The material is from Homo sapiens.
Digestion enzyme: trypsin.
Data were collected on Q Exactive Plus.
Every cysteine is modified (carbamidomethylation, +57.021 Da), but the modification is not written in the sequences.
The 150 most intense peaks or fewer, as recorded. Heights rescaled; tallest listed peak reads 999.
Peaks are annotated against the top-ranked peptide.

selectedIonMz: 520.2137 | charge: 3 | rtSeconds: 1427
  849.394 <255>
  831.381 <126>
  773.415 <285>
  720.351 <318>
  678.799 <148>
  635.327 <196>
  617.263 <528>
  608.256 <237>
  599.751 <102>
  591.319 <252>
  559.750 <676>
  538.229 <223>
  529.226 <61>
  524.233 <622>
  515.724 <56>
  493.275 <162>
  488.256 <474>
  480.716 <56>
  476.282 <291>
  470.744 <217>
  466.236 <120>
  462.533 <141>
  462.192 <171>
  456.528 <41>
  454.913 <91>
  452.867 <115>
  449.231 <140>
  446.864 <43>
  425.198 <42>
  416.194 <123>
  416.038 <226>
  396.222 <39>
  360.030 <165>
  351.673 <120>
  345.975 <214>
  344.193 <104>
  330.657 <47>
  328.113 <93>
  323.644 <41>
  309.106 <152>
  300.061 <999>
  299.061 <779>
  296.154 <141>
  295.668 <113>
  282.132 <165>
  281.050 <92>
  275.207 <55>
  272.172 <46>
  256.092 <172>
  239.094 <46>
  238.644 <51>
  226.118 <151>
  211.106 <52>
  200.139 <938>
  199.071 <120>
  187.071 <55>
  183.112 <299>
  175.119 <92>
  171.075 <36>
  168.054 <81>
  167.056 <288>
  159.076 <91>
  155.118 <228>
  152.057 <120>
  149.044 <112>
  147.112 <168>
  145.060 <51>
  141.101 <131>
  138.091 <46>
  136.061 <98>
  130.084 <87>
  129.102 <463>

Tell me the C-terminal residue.
K, that is, lysine.

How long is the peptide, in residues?
The peptide has 13 residues.

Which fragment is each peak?
147.112 y(1) | 275.207 y(2) | 476.282 y(4) | 238.644 y(4)(2+) | 296.154 y(5)(2+) | 720.351 y(6) | 849.394 y(7) | 425.198 y(7)(2+) | 129.102 y(1)-H2O | 130.084 y(1)-NH3 | 351.673 y(6)-H2O(2+) | 831.381 y(7)-H2O | 416.194 y(7)-H2O(2+) | 480.716 y(8)-H2O(2+) | 524.233 y(9)-H3PO4(2+) | 559.750 y(10)-H3PO4(2+) | 617.263 y(11)-H3PO4(2+) | 211.106 b(2)-NH3 | 200.139 a(2)

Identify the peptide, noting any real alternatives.
#1 NLDAS(ph)EEEDSNKK 0.99

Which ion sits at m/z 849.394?
The peak at m/z 849.394 belongs to y(7), i.e. the last 7 residues (EEDSNKK), charge 1+.

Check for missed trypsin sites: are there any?
Missed after K12; count 1.